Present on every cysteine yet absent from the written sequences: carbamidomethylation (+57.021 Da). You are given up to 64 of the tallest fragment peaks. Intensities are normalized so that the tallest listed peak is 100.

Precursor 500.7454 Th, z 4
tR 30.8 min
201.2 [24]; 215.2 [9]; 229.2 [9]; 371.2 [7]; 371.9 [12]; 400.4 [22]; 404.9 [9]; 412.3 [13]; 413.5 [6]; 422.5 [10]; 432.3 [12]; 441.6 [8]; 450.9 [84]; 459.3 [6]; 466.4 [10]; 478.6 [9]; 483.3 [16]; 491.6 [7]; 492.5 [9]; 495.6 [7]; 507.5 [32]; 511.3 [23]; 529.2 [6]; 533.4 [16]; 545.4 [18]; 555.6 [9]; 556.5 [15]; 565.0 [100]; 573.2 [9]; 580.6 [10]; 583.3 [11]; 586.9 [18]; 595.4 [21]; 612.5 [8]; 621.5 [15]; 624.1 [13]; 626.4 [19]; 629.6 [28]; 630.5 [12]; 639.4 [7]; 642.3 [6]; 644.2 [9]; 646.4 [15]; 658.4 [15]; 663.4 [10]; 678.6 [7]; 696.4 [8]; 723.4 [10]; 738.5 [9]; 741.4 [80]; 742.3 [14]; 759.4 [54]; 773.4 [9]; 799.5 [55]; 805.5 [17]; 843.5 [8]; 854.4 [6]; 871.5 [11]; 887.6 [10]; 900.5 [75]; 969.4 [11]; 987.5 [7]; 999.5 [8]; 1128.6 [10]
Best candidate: EGKDVDDIDITGFEYKR
Confidence in the match: 99%
Not ruled out: none
PTMs: none | Error: -0.5 ppm | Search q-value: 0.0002 | Residues whose order the peaks leave open: E1-K3, D4-V5, Y15-R17
Fragment ions:
y5^2: 371.9
y6^2: 400.4
b4-H2O: 412.3
y7^2: 450.9
y3: 466.4
y12^3: 491.6
y8^2: 507.5
b5-H2O: 511.3
b5: 529.2
y9^2: 565.0
y4: 595.4
y10-H2O^2: 612.5
b6-H2O: 626.4
b6: 644.2
b7-H2O: 741.4
b7: 759.4
y6: 799.5
y14^2: 843.5
b8-H2O: 854.4
y7: 900.5
b9-H2O: 969.4
b9: 987.5
y9: 1128.6

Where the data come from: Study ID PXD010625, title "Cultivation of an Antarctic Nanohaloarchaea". Experimental condition: run type: fraction series; organism: Candidatus Nanohaloarchaeum antarcticus with Halorubrum lacusprofundi (enrichment co-culture); material: cells (whole cell protein extract); extract: SDS-PAGE gel slice, in-gel trypsin digest; fraction: gel slice 95-175 kDa. Protease used: trypsin. MS/MS acquired on Orbitrap Fusion Lumos. Fragment tolerance: 0.5 m/z.